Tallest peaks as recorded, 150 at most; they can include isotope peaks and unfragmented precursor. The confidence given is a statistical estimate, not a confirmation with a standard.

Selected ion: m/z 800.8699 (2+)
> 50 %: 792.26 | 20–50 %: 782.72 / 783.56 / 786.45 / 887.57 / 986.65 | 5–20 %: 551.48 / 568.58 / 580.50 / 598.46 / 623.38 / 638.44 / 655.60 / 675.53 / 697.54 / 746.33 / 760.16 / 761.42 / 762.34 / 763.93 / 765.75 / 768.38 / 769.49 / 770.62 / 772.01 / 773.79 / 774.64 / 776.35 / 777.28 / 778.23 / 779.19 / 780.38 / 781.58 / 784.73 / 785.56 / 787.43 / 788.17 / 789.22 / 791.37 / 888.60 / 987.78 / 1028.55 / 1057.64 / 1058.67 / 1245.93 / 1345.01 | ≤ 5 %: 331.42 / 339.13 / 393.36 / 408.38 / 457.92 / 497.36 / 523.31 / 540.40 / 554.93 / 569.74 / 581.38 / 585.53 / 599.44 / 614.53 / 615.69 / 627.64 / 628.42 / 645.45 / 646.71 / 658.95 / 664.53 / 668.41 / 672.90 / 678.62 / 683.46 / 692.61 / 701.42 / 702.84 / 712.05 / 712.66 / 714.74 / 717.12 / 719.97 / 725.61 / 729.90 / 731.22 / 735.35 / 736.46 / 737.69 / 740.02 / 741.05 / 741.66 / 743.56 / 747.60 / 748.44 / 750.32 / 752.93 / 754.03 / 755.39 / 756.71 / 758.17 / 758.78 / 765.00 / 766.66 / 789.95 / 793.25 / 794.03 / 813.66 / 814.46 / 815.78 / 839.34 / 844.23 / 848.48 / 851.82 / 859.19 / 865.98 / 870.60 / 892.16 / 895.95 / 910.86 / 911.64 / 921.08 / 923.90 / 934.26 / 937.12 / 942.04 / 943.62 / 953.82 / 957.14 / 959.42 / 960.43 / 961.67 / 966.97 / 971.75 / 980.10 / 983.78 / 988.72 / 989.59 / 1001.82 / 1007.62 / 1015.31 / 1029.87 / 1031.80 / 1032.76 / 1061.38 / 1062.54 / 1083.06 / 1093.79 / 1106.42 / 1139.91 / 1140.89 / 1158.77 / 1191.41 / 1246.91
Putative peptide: QQVSTAVTYDDAM(+15.99)R
Posterior probability: 99%
Elemental formula: C65H105N19O26S
Theoretical neutral mass: 1599.7199 Da
Error: +3.3 ppm
Backbone bonds with an ion: 7 of 13
Protein: Fe-S cluster assembly factor HCF101, chloroplastic (SELMODRAFT_185504, D8T532)
Protein positions: 399-412
Organism: Selaginella moellendorffii
Residues whose order the peaks leave open: Q1-T5, A12-R14
Ions assigned:
| m/z | ion |
|---|---|
| 393.36 | y3 |
| 598.46 | b6-17 |
| 599.44 | b6-17 M+1 |
| 623.38 | y5 |
| 697.54 | b7-17 |
| 768.38 | y6-18 |
| 769.49 | y6-17 |
| 770.62 | y6-17 M+1 |
| 786.45 | y6 |
| 787.43 | y6 M+1 |
| 792.26 | precursor-18^2 |
| 887.57 | y7 |
| 888.60 | y7 M+1 |
| 986.65 | y8 |
| 987.78 | y8 M+1 |
| 1057.64 | y9 |
| 1058.67 | y9 M+1 |
| 1093.79 | b10 |

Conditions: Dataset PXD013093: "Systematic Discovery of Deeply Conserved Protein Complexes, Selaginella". Derived from Selaginella moellendorffii. enzyme=trypsin. Instrument for these spectra: Orbitrap Fusion Lumos. The fragment scans are low resolution (about ±0.5 m/z).